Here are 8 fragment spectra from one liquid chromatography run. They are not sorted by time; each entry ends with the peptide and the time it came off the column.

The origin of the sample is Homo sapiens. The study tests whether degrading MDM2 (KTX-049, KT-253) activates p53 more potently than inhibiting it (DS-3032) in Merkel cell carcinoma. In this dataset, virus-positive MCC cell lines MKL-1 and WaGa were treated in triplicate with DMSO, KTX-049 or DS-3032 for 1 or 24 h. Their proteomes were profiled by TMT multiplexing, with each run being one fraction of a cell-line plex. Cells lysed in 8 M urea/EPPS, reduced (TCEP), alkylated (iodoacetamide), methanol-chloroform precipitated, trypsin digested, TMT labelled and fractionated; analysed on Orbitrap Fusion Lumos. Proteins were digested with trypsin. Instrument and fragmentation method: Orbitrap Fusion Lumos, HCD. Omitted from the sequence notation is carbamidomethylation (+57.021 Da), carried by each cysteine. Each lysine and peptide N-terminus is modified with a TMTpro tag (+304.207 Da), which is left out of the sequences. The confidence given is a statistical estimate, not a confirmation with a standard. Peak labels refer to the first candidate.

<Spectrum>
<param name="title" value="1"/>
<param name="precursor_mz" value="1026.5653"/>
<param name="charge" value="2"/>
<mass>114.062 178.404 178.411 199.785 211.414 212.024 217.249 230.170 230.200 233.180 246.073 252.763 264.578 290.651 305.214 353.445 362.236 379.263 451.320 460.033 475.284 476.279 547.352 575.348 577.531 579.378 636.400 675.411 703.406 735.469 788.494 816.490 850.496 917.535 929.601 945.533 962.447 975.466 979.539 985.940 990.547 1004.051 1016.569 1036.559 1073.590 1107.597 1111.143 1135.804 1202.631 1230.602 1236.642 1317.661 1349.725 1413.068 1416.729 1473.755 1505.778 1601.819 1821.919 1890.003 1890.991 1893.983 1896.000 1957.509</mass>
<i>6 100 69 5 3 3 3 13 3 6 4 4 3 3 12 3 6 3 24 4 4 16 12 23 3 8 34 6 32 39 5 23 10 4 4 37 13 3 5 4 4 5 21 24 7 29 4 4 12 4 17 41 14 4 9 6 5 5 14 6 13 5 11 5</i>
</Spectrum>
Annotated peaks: 451.320 y1 +K; 579.378 y2 +Q; 636.400 y3 +G; 735.469 y4 +V; 850.496 y5 +D; 979.539 y6 +E; 1036.559 y7 +G; 1107.597 y8 +A; 1236.642 y9 +E; 1349.725 y10 +L; 362.236 b1 +G; 476.279 b2 +N; 575.348 b3 +V; 703.406 b4 +Q; 816.490 b5 +L; 945.533 b6 +E; 1016.569 b7 +A; 1073.590 b8 +G; 1202.631 b9 +E; 1317.661 b10 +D; 1416.729 b11 +V; 1473.755 b12 +G; 1601.819 b13 +Q; 547.352 a3; 675.411 a4; 788.494 a5; 917.535 a6; 305.214 cleaved tag
Putative peptide: GNVQLEAGEDVGQK, very high, 99%
Eluted at 18.8 min

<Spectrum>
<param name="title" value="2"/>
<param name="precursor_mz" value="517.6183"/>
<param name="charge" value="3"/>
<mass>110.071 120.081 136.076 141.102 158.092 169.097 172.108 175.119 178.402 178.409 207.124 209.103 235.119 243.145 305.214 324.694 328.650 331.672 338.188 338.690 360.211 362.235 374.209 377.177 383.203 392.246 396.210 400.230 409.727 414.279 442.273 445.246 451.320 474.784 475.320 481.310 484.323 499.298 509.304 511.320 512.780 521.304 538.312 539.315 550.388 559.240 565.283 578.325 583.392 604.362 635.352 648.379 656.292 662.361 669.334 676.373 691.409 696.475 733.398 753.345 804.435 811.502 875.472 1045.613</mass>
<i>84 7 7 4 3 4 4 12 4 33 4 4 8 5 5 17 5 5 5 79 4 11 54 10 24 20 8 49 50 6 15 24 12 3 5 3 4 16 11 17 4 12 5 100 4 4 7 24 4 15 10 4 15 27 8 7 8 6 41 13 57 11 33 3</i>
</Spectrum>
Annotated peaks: 175.119 y1 +R; 400.230 y4 +PAG; 499.298 y5 +V; 662.361 y6 +Y; 733.398 y7 +A; 804.435 y8 +A; 875.472 y9 +A; 392.246 b1 +S; 539.315 b2 +F; 676.373 b3 +H; 338.690 b3(2+); 374.209 b4(2+) +A; 409.727 b5(2+) +A; 445.246 b6(2+) +A; 158.092 y1-NH3; 383.203 y4-NH3; 521.304 b2-H2O; 511.320 a2; 648.379 a3; 141.102 int(PA-CO); 169.097 int(PA); 209.103 int(HA); 110.071 imm. H; 120.081 imm. F; 136.076 imm. Y; 305.214 cleaved tag
Putative peptide: SFHAAAYVPAGR, very high, 99%
Eluted at 13.8 min

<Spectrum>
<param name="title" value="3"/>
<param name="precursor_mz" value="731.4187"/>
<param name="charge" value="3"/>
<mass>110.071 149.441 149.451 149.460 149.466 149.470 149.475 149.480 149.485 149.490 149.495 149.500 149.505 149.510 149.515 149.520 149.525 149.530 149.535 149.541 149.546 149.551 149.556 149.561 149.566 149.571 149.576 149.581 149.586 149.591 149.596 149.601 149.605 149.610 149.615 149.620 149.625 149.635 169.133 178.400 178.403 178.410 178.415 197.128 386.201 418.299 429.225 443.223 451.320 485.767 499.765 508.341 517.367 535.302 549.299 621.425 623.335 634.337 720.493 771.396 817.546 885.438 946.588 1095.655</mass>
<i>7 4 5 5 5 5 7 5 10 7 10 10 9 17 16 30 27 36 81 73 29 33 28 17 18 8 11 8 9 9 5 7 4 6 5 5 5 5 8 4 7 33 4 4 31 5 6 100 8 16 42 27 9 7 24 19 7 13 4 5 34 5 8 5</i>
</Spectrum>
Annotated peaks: 451.320 y1 +K; 508.341 y2 +G; 621.425 y3 +I; 720.493 y4 +V; 817.546 y5 +P; 1095.655 y7 +FM; 634.337 b3 +AEE; 771.396 b4 +H; 386.201 b4(2+); 885.438 b5 +N; 443.223 b5(2+); 499.765 b6(2+) +I; 549.299 b7(2+) +V; 110.071 imm. H
Putative peptide: AEEHNIVFMPVIGK, very high, 99%
Eluted at 59.8 min

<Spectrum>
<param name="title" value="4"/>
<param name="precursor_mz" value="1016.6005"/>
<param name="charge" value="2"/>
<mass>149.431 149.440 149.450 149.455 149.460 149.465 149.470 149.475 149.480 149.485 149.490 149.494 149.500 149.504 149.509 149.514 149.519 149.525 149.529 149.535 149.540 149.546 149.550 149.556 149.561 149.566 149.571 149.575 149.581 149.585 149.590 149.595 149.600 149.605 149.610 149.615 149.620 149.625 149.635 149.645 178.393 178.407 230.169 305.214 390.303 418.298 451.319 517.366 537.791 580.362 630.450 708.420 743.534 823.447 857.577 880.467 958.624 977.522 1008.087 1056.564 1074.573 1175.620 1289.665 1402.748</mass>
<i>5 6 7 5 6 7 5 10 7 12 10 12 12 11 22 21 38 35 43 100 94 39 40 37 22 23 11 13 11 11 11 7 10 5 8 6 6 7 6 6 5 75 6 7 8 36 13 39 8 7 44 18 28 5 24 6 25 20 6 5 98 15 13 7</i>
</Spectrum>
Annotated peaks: 451.319 y1 +K; 580.362 y2 +E; 708.420 y3 +Q; 823.447 y4 +D; 880.467 y5 +G; 977.522 y6 +P; 1074.573 y7 +P; 537.791 y7(2+); 1175.620 y8 +T; 1289.665 y9 +N; 1402.748 y10 +I; 418.298 b1 +L; 517.366 b2 +V; 630.450 b3 +L; 743.534 b4 +I; 857.577 b5 +N; 958.624 b6 +T; 1056.564 y7-H2O; 390.303 a1; 1008.087 precursor-NH3(2+); 305.214 cleaved tag
Putative peptide: LVLINTPPGDQEK, very high, 99%
Eluted at 49.1 min

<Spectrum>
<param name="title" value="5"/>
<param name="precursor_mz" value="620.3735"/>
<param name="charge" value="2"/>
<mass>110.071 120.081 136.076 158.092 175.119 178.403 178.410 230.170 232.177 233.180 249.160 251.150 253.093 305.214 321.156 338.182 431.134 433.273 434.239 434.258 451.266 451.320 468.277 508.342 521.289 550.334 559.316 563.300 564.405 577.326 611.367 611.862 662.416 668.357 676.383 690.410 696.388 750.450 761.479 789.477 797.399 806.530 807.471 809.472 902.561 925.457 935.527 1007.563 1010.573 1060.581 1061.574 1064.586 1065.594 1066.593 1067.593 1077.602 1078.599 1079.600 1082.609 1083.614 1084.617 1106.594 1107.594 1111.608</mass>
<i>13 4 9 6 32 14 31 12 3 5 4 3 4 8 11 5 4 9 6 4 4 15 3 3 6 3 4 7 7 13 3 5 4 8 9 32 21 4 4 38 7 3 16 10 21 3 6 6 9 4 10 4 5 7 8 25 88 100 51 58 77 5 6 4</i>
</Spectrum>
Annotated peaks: 175.119 y1 +R; 338.182 y2 +Y; 451.266 y3 +L; 550.334 y4 +V; 750.450 y6 +SL; 807.471 y7 +G; 433.273 b1 +Q; 577.326 b3 +GS; 690.410 b4 +L; 789.477 b5 +V; 902.561 b6 +L; 158.092 y1-NH3; 321.156 y2-NH3; 434.239 y3-NH3; 559.316 b3-H2O; 662.416 a4; 761.479 a5; 611.367 precursor-H2O(2+); 611.862 precursor-NH3(2+); 136.076 imm. Y; 305.214 cleaved tag
Putative peptide: QGSLVLYR, very high, 99%
Eluted at 20.3 min

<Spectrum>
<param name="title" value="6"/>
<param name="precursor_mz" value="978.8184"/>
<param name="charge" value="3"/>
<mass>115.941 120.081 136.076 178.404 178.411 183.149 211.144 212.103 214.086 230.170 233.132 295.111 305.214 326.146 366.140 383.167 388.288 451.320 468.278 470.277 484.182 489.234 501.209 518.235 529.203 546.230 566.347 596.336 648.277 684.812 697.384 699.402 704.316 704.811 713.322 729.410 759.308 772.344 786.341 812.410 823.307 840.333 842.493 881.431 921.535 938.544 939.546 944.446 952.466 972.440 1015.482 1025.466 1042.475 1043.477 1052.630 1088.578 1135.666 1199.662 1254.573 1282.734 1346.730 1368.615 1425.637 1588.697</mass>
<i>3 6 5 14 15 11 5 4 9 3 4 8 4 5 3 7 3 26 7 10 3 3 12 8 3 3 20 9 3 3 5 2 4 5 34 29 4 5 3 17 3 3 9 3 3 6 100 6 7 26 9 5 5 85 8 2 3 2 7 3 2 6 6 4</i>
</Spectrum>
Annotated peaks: 451.320 y1 +K; 566.347 y2 +D; 729.410 y3 +Y; 842.493 y4 +L; 939.546 y5 +P; 470.277 y5(2+); 1052.630 y6 +I; 1199.662 y7 +M[+15.9949]; 1346.730 y8 +F; 468.278 b1 +Y; 596.336 b2 +Q; 697.384 b3 +T; 812.410 b4 +D; 972.440 b5 +C; 1043.477 b6 +A; 1254.573 b8 +PN; 1368.615 b9 +N; 1425.637 b10 +G; 1588.697 b11 +Y; 921.535 y5-H2O; 1135.666 y7-CH4SO; 1282.734 y8-CH4SO; 1025.466 b6-H2O; 944.446 a5; 1015.482 a6; 183.149 int(IP-CO); 211.144 int(IP); 212.103 int(PN); 295.111 int(FM[+15.9949]); 326.146 int(PNN); 383.167 int(PNNG); 489.234 int(PLYD); 546.230 int(PNNGY); 120.081 imm. F; 136.076 imm. Y; 305.214 cleaved tag
Putative peptide: YQTDCAPNNGYFM[+15.9949]IPLYDK, very high, 99%
Eluted at 64.0 min

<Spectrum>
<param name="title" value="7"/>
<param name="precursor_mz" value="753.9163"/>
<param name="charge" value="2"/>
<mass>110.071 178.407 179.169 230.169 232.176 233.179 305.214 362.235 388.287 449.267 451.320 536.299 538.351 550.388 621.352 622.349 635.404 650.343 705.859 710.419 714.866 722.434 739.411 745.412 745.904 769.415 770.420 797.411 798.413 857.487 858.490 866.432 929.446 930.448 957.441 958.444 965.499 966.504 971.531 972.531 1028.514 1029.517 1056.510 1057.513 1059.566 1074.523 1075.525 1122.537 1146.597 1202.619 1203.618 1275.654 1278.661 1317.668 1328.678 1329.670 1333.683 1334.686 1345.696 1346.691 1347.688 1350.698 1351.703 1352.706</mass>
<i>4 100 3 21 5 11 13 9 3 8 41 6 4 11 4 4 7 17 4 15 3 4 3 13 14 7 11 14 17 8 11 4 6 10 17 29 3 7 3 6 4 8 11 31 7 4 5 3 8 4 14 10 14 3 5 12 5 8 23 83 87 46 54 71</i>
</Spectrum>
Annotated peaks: 451.320 y1 +K; 550.388 y2 +V; 710.419 y3 +C; 857.487 y4 +F; 971.531 y5 +N; 362.235 b1 +G; 449.267 b2 +S; 536.299 b3 +S; 650.343 b4 +N; 797.411 b5 +F; 957.441 b6 +C; 1056.510 b7 +V; 622.349 a4; 769.415 a5; 929.446 a6; 1028.514 a7; 305.214 cleaved tag
Putative peptide: GSSNFCVK, very high, 99%
Eluted at 15.7 min

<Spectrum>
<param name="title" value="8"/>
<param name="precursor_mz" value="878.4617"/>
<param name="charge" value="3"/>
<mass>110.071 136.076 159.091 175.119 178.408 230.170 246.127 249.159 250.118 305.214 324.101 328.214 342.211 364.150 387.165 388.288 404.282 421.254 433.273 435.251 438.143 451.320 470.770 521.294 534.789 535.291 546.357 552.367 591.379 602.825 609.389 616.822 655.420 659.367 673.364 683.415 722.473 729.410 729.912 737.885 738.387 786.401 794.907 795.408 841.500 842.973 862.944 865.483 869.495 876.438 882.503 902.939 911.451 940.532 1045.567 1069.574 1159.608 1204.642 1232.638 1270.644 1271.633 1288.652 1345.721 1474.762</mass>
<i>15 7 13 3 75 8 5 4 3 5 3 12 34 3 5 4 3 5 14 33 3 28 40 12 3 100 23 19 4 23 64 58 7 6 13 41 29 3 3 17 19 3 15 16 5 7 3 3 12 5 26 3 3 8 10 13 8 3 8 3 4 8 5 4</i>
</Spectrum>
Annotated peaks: 451.320 y1 +K; 552.367 y2 +T; 609.389 y3 +G; 722.473 y4 +L; 882.503 y5 +C; 1045.567 y6 +Y; 1159.608 y7 +N; 1288.652 y8 +E; 433.273 b1 +Q; 546.357 b2 +L; 683.415 b3 +H; 342.211 b3(2+); 869.495 b4 +W; 435.251 b4(2+); 940.532 b5 +A; 470.770 b5(2+); 1069.574 b6 +E; 535.291 b6(2+); 1232.638 b7 +Y; 616.822 b7(2+); 1345.721 b8 +I; 673.364 b8(2+); 1474.762 b9 +E; 737.885 b9(2+); 794.907 b10(2+) +N; 876.438 b11(2+) +Y; 591.379 y3-H2O; 865.483 y5-NH3; 1270.644 y8-H2O; 1271.633 y8-NH3; 786.401 b10-NH3(2+); 655.420 a3; 841.500 a4; 1204.642 a7; 324.101 int(YC); 364.150 int(AEY); 387.165 int(WAE); 438.143 int(NYC); 110.071 imm. H; 136.076 imm. Y; 159.091 imm. W; 305.214 cleaved tag; 738.387 b9(2+) 13C; 795.408 b10(2+) 13C
Putative peptide: QLHWAEYIENYCLGTK, very high, 99%
Eluted at 61.0 min